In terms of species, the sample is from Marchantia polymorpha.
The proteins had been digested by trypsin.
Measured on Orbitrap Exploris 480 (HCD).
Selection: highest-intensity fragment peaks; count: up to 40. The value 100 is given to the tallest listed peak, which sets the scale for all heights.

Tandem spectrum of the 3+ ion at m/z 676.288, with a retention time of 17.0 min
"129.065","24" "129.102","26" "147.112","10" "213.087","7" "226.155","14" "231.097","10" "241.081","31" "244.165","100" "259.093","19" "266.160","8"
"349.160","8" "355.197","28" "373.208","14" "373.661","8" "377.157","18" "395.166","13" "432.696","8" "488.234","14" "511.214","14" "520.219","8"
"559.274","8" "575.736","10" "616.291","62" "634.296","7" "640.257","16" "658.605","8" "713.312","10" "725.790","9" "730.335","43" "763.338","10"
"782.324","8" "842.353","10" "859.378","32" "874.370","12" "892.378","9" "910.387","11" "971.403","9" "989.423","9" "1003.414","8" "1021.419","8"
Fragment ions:
GA internal 129.065
y1-H2O 129.102
y1 147.112
y2-H2O 226.155
EE-CO internal 231.097
b2-NH3 241.081
y2 244.165
EE internal 259.093
HK internal 266.160
y3-H2O 355.197
y3 373.208
b3-H2O 377.157
b3 395.166
y4 488.234
b8-H2O²⁺ 511.214
b8²⁺ 520.219
y5 559.274
b9-H2O²⁺ 575.736
y6 616.291
b5-H2O 634.296
b10-H2O²⁺ 640.257
y7-NH3 713.312
b12-H2O²⁺ 725.790
y7 730.335
b6-H2O 763.338
y8-NH3 842.353
y8 859.378
b7-H2O 892.378
b7 910.387
b8-H2O 1021.419
Proposed peptide: EQHKEEEEEENGADEPK - high, 99%
Theoretical neutral mass: 2025.8399 Da
Backbone bonds with an ion: 11 of 16